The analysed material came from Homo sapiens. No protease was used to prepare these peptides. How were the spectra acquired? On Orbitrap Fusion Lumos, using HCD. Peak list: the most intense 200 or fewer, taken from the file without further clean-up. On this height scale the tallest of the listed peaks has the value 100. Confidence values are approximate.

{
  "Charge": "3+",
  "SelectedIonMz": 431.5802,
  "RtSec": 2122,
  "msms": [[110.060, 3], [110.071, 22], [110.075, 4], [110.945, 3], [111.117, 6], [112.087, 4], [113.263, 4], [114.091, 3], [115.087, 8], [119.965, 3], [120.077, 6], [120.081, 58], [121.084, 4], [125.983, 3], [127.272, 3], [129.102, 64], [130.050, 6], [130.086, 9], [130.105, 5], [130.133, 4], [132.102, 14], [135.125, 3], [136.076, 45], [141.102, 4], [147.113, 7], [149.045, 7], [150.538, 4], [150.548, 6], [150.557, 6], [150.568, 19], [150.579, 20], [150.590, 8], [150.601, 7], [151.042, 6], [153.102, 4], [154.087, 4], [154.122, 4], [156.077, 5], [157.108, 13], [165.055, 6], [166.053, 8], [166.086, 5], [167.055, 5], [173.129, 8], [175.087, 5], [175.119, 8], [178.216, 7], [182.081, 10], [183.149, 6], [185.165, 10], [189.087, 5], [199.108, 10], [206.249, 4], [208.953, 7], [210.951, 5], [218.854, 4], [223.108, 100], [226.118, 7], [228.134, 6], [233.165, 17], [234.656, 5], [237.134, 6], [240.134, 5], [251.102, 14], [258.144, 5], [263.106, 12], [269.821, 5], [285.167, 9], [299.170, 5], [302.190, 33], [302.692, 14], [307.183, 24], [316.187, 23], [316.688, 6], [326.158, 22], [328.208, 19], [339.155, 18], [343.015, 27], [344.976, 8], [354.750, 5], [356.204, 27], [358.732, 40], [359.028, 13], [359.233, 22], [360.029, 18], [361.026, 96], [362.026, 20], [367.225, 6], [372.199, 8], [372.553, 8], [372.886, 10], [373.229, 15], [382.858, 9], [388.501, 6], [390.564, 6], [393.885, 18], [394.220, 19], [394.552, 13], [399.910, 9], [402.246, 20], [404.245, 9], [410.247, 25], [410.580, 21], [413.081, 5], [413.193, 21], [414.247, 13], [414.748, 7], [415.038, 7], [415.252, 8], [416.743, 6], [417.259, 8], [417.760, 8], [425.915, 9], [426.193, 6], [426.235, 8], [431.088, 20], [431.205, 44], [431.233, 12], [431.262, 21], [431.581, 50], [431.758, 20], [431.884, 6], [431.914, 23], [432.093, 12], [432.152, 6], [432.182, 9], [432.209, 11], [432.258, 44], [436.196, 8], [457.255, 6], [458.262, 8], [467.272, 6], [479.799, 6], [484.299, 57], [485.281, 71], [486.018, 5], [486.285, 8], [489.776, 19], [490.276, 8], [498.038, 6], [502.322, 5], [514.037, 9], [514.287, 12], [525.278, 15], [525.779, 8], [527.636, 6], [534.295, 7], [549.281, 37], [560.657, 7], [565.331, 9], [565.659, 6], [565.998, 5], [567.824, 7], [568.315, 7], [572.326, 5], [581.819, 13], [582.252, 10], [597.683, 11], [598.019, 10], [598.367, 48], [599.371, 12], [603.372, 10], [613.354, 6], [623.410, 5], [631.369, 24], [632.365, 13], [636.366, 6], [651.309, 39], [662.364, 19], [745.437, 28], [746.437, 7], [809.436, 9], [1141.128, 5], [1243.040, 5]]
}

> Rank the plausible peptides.
RQAKFIM(+15.99)NRL
Match probability: 0.99

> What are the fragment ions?
immonium R-NH3 at 112.087, y1-H2O+ at 114.091, immonium F at 120.081, immonium F isotope at 121.084, y1+ at 132.102, b2+ at 285.167, b5-H2O++ at 307.183, b5++ at 316.187, b5++ isotope at 316.688, a3+ at 328.208, b3+ at 356.204, y3+ at 402.246, precursor-CH4SO+++ at 410.247, precursor-CH4SO+++ isotope at 410.580, precursor+++ at 431.581, precursor+++ isotope at 431.914, b4-NH3+ at 467.272, b4+ at 484.299, y4-CH4SO+ at 485.281, y4-CH4SO+ isotope at 486.285, y4+ at 549.281, y5-CH4SO+ at 598.367, y5-CH4SO+ isotope at 599.371, a5+ at 603.372, b5-H2O+ at 613.354, b5+ at 631.369, y5+ at 662.364, y6-CH4SO+ at 745.437, y6-CH4SO+ isotope at 746.437, y6+ at 809.436